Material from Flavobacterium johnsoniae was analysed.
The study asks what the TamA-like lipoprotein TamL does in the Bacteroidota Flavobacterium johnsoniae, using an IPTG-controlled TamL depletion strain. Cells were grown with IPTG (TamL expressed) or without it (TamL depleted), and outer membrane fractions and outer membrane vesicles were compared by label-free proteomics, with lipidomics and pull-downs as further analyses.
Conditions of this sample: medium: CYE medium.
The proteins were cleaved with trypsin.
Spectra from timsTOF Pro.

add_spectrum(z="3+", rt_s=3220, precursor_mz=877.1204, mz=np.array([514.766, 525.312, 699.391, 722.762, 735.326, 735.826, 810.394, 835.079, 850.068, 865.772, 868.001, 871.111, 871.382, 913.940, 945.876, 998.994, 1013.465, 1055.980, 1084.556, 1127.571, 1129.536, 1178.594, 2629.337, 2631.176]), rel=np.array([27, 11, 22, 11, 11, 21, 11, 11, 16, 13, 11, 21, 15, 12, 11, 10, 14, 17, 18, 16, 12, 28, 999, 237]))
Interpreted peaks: y9++ (514.766) | precursor-H2O+++ (871.111) | precursor (2629.337)
Peptide: FKTSGLGIADPIATNDTPEGRAQNR [60%]; else something unlisted [40%]